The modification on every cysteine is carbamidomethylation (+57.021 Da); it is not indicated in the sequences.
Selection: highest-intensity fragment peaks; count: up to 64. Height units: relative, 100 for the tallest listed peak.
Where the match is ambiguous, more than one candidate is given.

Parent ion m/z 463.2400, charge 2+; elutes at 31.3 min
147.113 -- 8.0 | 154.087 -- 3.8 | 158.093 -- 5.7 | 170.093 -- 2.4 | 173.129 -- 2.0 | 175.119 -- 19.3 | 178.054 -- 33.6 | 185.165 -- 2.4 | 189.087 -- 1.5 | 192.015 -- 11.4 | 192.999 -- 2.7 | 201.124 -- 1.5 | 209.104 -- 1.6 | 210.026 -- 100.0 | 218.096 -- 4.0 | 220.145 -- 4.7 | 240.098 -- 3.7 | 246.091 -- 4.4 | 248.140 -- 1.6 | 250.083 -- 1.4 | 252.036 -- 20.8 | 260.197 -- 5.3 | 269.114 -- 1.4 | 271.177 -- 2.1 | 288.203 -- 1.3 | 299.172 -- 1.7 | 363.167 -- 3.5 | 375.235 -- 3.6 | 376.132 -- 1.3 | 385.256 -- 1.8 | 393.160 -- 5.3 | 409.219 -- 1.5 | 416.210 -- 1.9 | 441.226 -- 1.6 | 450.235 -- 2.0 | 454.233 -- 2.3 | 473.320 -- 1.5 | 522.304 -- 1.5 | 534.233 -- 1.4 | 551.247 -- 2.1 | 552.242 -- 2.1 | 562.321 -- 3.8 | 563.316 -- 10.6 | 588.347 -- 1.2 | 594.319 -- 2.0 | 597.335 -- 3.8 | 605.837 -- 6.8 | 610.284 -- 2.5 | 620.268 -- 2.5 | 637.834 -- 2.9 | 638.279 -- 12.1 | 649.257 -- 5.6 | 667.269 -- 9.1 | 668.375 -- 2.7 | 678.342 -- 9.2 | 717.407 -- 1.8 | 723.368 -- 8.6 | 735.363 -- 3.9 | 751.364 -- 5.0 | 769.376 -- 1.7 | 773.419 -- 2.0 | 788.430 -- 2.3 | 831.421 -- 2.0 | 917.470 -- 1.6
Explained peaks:
  175.119 y1
  385.256 y3
  597.335 y5
  299.172 y5^2
  668.375 y6
  751.364 b7
  158.093 y1-NH3
  240.098 b2-H2O
  723.368 a7
  454.233 precursor-H2O^2
Likeliest peptide: EQAPDLPR (outside chance, 25%)

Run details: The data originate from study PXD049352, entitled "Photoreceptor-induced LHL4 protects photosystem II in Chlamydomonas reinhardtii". organism=Chlamydomonas reinhardtii. Enzyme used for proteolysis: trypsin. MS instrument: Orbitrap Exploris 480.